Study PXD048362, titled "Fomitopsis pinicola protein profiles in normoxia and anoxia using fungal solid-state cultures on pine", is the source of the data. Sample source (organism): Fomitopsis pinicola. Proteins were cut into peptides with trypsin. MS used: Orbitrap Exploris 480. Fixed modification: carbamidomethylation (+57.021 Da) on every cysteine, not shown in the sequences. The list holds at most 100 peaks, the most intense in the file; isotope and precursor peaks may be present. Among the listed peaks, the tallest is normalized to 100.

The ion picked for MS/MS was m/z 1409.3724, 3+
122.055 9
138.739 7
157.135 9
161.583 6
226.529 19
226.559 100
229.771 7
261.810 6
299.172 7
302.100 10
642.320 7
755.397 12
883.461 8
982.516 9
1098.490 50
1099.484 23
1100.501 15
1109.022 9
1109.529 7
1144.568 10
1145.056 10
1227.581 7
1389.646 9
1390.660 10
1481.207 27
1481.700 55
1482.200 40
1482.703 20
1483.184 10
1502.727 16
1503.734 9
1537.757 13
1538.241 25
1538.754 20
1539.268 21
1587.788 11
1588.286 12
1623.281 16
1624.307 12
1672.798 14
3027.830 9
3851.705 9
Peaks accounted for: 157.135 -> a2+ | 299.172 -> internal GLQ | 302.100 -> internal ADD | 642.320 -> b7+ | 755.397 -> b8+ | 883.461 -> b9+ | 982.516 -> b10+ | 1098.490 -> y9+ | 1100.501 -> y19-NH3++ | 1109.022 -> y19++ | 1109.529 -> y19++ M+1 | 1144.568 -> y20++ | 1389.646 -> y11+ | 1390.660 -> y11+ M+1 | 1481.207 -> y27++ | 1481.700 -> y27++ M+1 | 1482.200 -> y27++ M+2 | 1482.703 -> y27++ M+3 | 1502.727 -> y12+ | 1503.734 -> y12+ M+1 | 1537.757 -> y28++
Assignment: AIADDVGLQVAVLPTTASTDAPCSALSVIYKPNGEFESYR (probable, 90%)
Formula: C186H293N47O63S
Monoisotopic mass: 4225.0889 Da
Precursor mass error: +1.5 ppm
Intensity explained: 50%
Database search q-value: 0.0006
Order not shown by the fragments: A1-G7, A11-V12, P14-D20, P22-V28, Y30-K31, P32-R40